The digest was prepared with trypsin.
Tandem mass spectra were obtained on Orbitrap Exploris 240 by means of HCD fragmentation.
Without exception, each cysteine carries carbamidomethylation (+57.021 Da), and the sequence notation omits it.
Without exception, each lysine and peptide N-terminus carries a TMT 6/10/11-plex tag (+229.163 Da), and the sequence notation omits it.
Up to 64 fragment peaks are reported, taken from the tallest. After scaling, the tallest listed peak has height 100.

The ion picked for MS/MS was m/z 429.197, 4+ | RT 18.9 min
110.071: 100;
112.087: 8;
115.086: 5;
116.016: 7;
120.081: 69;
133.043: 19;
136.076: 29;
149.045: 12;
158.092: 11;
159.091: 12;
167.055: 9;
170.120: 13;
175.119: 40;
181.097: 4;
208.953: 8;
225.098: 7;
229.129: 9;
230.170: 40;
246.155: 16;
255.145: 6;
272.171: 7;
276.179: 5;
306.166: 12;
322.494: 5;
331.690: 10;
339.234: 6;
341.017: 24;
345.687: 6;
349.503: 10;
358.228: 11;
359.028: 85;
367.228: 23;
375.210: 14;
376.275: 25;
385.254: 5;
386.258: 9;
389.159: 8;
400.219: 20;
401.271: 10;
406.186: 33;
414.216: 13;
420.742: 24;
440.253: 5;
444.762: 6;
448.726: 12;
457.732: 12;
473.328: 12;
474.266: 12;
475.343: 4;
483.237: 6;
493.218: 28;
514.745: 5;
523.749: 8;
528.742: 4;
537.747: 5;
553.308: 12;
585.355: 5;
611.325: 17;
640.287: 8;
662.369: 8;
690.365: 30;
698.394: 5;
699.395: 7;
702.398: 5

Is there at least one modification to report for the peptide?
No, there is none to report.

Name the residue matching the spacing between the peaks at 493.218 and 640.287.
The gap is 147.069, which matches phenylalanine (F), residue mass 147.068.

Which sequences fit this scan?
* HWHHSCFSCAR [0.99]

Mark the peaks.
175.12 y(1)+ +R | 246.16 y(2)+ +A | 406.19 y(3)+ +C | 493.22 y(4)+ +S | 640.29 y(5)+ +F | 367.23 b(1)+ +H | 553.31 b(2)+ +W | 690.37 b(3)+ +H | 345.69 b(3)++ | 414.22 b(4)++ +H | 457.73 b(5)++ +S | 537.75 b(6)++ +C | 158.09 y(1)-NH3+ | 229.13 y(2)-NH3+ | 389.16 y(3)-NH3+ | 448.73 b(5)-H2O++ | 528.74 b(6)-H2O++ | 339.23 a(1)+ | 662.37 a(3)+ | 225.10 internal HS | 110.07 imm(H) | 112.09 imm(R-NH3) | 120.08 imm(F) | 133.04 imm(C(cam)) | 159.09 imm(W) | 230.17 cleaved tag

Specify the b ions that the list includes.
b1, b2, b3, b4, b5 and b6.

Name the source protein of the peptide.
Four and a half LIM domains protein 3 (Fhl3, Q9R059), residues 252 to 262.

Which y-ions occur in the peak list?
y1, y2, y3, y4 and y5.